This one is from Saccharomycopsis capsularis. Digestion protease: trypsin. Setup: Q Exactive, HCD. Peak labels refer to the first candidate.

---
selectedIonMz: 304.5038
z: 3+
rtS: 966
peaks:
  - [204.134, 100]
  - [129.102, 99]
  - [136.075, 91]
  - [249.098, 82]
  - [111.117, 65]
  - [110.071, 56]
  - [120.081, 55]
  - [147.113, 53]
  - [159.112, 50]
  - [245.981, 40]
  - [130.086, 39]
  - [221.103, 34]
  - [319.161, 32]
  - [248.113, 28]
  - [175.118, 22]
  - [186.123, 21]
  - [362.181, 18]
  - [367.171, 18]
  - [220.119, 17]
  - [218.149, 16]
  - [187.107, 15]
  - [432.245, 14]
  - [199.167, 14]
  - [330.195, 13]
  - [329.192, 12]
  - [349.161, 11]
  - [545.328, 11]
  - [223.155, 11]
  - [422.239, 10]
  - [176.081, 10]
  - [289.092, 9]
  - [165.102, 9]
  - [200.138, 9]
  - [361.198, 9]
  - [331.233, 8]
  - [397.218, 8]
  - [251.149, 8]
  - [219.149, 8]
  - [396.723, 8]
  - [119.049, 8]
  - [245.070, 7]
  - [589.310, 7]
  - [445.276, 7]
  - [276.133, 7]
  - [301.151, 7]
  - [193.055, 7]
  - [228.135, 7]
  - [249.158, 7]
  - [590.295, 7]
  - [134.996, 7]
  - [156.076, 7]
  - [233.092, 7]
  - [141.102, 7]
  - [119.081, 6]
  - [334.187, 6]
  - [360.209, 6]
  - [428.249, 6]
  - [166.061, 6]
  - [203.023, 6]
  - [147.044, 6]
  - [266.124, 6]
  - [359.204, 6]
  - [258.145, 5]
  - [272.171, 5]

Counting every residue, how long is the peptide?
The peptide has 8 residues.

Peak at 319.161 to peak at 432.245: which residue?
The step is 113.084; leucine or isoleucine (L/I) has residue mass 113.084 and matches it.

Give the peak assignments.
147.11 y1 +K, 204.13 y2 +G, 319.16 y3 +D, 432.25 y4 +L, 545.33 y5 +I, 228.14 y6^3 +H, 367.17 b3 +TQH, 129.10 y1-H2O, 130.09 y1-NH3, 186.12 y2-H2O, 187.11 y2-NH3, 301.15 y3-H2O, 396.72 y7-H2O^2, 397.22 y7-NH3^2, 349.16 b3-H2O, 110.07 H immonium

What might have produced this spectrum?
TQHILDGK - 0.99